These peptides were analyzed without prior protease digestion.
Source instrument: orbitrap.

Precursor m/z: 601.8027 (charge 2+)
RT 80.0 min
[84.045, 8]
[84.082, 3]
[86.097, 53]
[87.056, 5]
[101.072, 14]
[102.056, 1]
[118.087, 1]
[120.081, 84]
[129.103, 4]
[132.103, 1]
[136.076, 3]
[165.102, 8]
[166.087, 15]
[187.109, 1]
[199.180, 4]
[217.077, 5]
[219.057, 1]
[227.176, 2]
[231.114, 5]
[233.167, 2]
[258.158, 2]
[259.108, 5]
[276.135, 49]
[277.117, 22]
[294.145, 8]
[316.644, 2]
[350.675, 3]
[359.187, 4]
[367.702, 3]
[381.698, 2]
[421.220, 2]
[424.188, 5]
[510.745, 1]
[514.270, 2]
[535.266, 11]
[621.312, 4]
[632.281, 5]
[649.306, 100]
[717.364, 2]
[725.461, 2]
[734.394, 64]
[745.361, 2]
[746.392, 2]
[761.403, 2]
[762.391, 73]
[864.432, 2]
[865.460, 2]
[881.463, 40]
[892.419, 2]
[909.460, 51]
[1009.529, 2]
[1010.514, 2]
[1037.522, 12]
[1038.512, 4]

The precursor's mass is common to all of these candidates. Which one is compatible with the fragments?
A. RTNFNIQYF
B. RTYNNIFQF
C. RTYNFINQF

Answer: B

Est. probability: 99%
Matched peaks:
| m/z | ion |
|---|---|
| 166.087 | y(1) |
| 294.145 | y(2) |
| 258.158 | b(2) |
| 421.220 | b(3) |
| 535.266 | b(4) |
| 649.306 | b(5) |
| 762.391 | b(6) |
| 381.698 | b(6)++ |
| 909.460 | b(7) |
| 1037.522 | b(8) |
| 276.135 | y(2)-H2O |
| 277.117 | y(2)-NH3 |
| 424.188 | y(3)-NH3 |
| 632.281 | b(5)-NH3 |
| 316.644 | b(5)-NH3++ |
| 745.361 | b(6)-NH3 |
| 510.745 | b(8)-NH3++ |
| 621.312 | a(5) |
| 734.394 | a(6) |
| 881.463 | a(7) |
| 1009.529 | a(8) |
| 84.045 | Imm-Q-NH3 |
| 86.097 | Imm-L/I |
| 87.056 | Imm-N |
| 101.072 | Imm-Q |
| 120.081 | Imm-F |
| 136.076 | Imm-Y |